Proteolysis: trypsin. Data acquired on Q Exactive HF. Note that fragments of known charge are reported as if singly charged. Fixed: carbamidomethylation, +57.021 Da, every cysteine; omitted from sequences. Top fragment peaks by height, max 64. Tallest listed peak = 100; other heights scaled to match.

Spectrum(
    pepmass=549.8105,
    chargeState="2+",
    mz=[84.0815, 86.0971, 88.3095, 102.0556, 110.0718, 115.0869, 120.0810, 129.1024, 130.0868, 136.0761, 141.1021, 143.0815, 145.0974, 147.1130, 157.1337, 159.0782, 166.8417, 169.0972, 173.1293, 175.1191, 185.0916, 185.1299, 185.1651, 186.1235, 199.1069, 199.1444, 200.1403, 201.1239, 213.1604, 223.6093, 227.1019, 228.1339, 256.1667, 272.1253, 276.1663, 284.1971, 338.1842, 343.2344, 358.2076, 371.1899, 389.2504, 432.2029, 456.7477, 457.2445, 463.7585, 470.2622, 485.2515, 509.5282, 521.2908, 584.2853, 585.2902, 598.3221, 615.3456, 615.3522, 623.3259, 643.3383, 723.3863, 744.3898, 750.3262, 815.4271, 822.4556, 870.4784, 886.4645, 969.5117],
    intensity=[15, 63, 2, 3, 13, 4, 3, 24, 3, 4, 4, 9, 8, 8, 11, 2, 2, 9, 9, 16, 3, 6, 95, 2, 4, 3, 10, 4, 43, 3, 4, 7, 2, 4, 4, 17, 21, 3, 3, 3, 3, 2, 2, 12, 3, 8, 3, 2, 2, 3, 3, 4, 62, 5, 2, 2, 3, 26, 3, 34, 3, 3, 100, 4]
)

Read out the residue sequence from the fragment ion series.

The neutral mass calculated from the precursor m/z 549.8105 and charge 2+ is 1097.606 Da.

Take water plus a proton (19.018) as the start and read the y series from the C-terminus:
y1 175.1191: +156.1013 = R
y2 276.1663: +101.0472 = T
y3 389.2504: +113.0841 = L/I
y5 615.3456: +226.0952 = a gap that could be E + P
y6 744.3898: +129.0442 = E
y7 815.4271: +71.0373 = A
y8 886.4645: +71.0374 = A
From the last y ion to the intact peptide (MH+): 212.15 = a gap that could be L/I + V

Here is the b series, read from the N-terminus and starting from a proton (1.007):
b2 213.1604: +212.1531 = a gap that could be L/I + V
b3 284.1971: +71.0367 = A

Sequence with mass gaps: <gap 212.1531>AAE<gap 226.0952>LTR. Read L as L or I.

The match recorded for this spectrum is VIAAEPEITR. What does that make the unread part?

212.1531: VI, 212.152 by calculation
226.0952: PE, 226.095 by calculation
Whole peptide: calculated 1097.608 Da, measured 1097.606.

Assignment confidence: 0.99
Fragment matches: 886.46 y8, 185.17 a2, 86.10 immonium L/I, 615.35 y5, 213.16 b2, 815.43 y7, 744.39 y6, 284.20 b3, 175.12 y1, 157.13 IA-CO internal, 143.08 AA internal, 185.13 IA internal, 272.13 AAE internal, 598.32 y5-NH3, 115.09 AA-CO internal, 276.17 y2, 227.10 EP internal, 199.11 EP-CO internal, 389.25 y3, 102.06 immonium E, 256.17 IAA internal